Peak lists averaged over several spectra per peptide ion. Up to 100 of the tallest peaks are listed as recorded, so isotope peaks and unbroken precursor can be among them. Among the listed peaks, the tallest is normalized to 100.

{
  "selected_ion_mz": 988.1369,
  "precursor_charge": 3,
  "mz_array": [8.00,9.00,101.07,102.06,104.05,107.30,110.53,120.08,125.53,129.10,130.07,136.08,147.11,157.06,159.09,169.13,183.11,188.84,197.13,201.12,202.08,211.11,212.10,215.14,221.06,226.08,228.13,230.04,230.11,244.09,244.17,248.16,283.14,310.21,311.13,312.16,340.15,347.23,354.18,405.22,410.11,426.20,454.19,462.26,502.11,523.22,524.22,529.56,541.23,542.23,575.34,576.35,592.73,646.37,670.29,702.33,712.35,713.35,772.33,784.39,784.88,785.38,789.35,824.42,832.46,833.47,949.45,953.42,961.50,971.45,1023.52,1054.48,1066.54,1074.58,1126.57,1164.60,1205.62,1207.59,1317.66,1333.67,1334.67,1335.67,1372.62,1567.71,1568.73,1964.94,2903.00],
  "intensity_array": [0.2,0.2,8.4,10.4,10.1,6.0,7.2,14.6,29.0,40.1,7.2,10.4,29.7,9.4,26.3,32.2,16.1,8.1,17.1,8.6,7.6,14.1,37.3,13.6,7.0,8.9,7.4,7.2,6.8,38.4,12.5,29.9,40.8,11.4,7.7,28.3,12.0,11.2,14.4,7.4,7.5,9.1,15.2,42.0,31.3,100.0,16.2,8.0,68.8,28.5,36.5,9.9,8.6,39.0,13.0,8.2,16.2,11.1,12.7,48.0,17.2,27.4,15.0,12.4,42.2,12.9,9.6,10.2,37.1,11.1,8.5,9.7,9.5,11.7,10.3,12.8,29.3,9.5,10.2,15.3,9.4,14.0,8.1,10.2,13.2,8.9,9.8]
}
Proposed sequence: Q[Gln->pyro-Glu]VENSFTQPN[Deamidated]AAMNIQMLEWALDVTK
How sure: 50%
Alternatives: Q[Gln->pyro-Glu]VENSFTQPNAAMN[Deamidated]IQMLEWALDVTK - 45%
Too few site-determining ions to place the modification firmly.
Annotation (best match):
m/z 101.07: Q immonium
m/z 102.06: E immonium
m/z 104.05: M immonium
m/z 120.08: F immonium
m/z 129.10: y1-H2O
m/z 147.11: y1
m/z 159.09: W immonium
m/z 183.11: a2
m/z 201.12: internal VT
m/z 202.08: internal NS
m/z 211.11: b2
m/z 212.10: internal TQ-H2O
m/z 226.08: internal EN-H2O
m/z 228.13: internal NI
m/z 230.11: internal TQ
m/z 244.09: internal EN
m/z 248.16: y2
m/z 312.16: a3
m/z 340.15: b3
m/z 347.23: y3
m/z 426.20: a4
m/z 454.19: b4
m/z 462.26: y4
m/z 523.22: b5-H2O
m/z 524.22: b5-H2O iso1
m/z 541.23: b5
m/z 542.23: b5 iso1
m/z 575.34: y5
m/z 576.35: y5 iso1
m/z 646.37: y6
m/z 670.29: b6-H2O
m/z 772.33: b7-NH3
m/z 789.35: b7
m/z 832.46: y7
m/z 833.47: y7 iso1
m/z 961.50: y8
m/z 1023.52: y18(2+)
m/z 1074.58: y9
m/z 1205.62: y10
m/z 1333.67: y11
m/z 1334.67: y11 iso1
m/z 1335.67: y11 iso2

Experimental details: Organism: Escherichia coli. Method used for fragmentation: HCD.